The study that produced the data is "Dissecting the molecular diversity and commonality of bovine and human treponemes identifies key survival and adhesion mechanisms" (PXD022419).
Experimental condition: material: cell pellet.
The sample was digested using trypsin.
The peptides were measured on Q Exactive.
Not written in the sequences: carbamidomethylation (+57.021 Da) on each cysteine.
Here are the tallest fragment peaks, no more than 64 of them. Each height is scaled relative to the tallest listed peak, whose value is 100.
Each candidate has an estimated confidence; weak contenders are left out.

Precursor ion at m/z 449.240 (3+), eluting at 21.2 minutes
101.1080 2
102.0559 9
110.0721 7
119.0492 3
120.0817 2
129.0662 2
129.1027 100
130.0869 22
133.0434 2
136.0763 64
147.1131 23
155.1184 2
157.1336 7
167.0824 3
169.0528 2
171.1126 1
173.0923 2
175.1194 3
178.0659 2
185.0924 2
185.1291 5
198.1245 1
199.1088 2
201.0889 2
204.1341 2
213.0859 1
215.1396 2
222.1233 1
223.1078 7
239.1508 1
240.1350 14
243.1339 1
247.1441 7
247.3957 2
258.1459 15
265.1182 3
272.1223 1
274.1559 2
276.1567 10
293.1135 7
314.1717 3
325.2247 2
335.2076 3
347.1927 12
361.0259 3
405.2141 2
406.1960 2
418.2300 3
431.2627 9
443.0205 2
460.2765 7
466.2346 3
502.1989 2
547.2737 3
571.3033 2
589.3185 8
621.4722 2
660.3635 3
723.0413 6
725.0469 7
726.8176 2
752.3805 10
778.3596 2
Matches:
- KYSSKYELAEK	0.99
Modified residues: none | Molecular formula: C61H96N14O20 | Theoretical neutral mass: 1344.6925 Da | Matched intensity: 73% | Cleavages seen: 7 of 10 | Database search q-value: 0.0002 | Observed mass: 1344.698 Da
Peak annotations: {"101.1080": "a1", "102.0559": "immonium E", "129.1027": "y1-H2O", "130.0869": "y1-NH3", "136.0763": "immonium Y", "147.1131": "y1", "157.1336": "int LA-CO", "173.0923": "int AE-CO", "185.1291": "int LA", "201.0889": "int AE", "215.1396": "int EL-CO", "243.1339": "int EL", "258.1459": "y2-H2O", "265.1182": "int YE-CO", "274.1559": "b2-H2O", "276.1567": "y2", "293.1135": "int YE", "314.1717": "int ELA", "347.1927": "y3", "406.1960": "int YEL", "460.2765": "y4", "466.2346": "b4", "571.3033": "y5-H2O", "589.3185": "y5", "752.3805": "y6"}